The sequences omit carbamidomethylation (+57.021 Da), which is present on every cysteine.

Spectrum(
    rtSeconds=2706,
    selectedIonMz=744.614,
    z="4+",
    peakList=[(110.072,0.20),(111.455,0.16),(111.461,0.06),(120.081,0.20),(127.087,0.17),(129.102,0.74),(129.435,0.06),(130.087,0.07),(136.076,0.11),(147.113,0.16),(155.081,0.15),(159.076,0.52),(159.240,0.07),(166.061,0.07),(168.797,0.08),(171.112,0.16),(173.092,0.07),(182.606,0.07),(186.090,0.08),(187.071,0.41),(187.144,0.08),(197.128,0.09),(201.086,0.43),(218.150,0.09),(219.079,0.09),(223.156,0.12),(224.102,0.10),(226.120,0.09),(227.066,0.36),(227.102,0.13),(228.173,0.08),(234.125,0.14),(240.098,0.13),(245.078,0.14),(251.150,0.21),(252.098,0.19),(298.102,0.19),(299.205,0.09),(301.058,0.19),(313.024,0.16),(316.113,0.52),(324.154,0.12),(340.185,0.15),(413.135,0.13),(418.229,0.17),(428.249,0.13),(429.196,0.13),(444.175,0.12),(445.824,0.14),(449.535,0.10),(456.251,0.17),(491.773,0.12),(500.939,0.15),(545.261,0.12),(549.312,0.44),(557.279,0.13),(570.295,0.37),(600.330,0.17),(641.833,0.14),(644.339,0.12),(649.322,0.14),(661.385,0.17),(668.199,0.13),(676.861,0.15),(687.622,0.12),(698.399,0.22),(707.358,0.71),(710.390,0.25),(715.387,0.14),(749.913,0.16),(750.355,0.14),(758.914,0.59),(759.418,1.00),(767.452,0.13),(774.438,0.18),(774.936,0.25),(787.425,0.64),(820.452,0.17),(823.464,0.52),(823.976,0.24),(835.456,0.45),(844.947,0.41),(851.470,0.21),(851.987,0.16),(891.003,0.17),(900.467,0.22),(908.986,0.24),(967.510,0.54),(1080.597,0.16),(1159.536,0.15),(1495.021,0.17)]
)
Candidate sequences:
1. KIGEEQSAEDAEDGPPELLFIHGGHTAK: 0.99
Elemental formula: C129H199N35O46; Source protein: Histone-binding protein RBBP7 (RBBP7, Q16576); Measured neutral mass: 2974.427 Da
Peaks accounted for:
mz,ion
147.113,y1
218.150,y2
456.251,y4
570.295,y6
707.358,y7
820.452,y8
967.510,y9
1080.597,y10
710.390,y13^2
758.914,y14^2
787.425,y15^2
844.947,y16^2
299.205,b3
428.249,b4
129.102,y1-H2O
130.087,y1-NH3
749.913,y14-H2O^2
900.467,y17-H2O^2
298.102,internal GEE-H2O
316.113,internal GEE
324.154,internal PPE
340.185,internal PEL
429.196,internal IGEE
444.175,internal GEEQ
110.072,Imm-H
120.081,Imm-F
759.418,y14^2 M+1

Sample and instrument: The sample was prepared from Homo sapiens. Fragmentation type: HCD.